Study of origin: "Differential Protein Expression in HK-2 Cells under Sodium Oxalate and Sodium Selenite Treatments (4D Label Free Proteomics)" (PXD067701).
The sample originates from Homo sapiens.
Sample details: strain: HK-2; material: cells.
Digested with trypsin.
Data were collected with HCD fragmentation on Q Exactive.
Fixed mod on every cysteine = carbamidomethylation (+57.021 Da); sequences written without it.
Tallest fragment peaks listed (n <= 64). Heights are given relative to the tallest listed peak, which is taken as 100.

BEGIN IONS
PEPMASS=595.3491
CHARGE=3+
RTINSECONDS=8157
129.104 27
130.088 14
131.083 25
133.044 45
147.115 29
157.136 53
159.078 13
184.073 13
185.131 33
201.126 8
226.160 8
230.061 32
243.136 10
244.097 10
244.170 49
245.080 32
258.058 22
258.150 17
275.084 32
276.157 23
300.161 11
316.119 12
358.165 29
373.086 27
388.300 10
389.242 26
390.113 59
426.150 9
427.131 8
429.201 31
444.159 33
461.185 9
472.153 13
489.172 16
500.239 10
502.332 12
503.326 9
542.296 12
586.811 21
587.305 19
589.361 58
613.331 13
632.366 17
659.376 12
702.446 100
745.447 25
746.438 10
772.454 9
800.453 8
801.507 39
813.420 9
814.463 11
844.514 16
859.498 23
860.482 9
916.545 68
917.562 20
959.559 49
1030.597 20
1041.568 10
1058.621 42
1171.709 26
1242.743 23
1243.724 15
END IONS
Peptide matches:
- LADELALVDVLEDKLK | tentative
- LADELALVDVIEDKLK | tentative
The sequence fits with Ile and with Leu.
Interpreted peaks for the leading candidate: 129.104 -> y1-H2O; 130.088 -> y1-NH3; 147.115 -> y1; 157.136 -> a2; 185.131 -> b2; 300.161 -> b3; 316.119 -> int ADE; 358.165 -> int DEL; 388.300 -> y3; 429.201 -> b4; 503.326 -> y4; 542.296 -> b5; 613.331 -> b6; 632.366 -> y5; 745.447 -> y6; 800.453 -> y14 2+; 844.514 -> y7; 959.559 -> y8; 1058.621 -> y9; 1171.709 -> y10; 1242.743 -> y11